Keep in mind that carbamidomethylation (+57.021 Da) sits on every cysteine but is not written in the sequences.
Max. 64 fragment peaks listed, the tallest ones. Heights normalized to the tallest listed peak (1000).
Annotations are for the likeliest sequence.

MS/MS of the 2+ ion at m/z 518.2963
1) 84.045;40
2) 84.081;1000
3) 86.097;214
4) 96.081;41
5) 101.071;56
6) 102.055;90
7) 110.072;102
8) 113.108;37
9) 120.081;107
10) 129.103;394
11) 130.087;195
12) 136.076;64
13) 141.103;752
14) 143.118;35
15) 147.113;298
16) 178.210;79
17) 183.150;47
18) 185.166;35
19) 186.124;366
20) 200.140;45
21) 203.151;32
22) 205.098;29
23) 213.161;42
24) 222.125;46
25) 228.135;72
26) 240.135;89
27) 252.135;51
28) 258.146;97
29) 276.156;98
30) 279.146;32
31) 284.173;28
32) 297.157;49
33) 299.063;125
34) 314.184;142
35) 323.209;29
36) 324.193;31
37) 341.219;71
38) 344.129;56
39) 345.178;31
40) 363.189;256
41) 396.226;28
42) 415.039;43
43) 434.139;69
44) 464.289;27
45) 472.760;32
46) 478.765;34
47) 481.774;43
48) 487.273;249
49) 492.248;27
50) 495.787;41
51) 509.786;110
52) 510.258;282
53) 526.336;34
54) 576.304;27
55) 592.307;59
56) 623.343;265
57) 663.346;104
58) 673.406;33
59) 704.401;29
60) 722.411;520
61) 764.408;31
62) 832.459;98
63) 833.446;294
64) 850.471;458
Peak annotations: none made
Leading candidate: no reliable match
Neutral mass: 1034.578 Da

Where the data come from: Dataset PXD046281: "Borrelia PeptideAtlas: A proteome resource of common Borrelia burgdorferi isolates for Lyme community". The sample originates from Borreliella burgdorferi. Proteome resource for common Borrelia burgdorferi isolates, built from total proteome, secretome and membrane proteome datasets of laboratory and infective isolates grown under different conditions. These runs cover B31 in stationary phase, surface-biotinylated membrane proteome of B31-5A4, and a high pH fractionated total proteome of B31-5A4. Cultured spirochetes; membrane proteins enriched by surface biotinylation, total proteome fractionated by high pH reversed-phase chromatography; tryptic digests analysed by LC-MS/MS (Q Exactive and other instruments).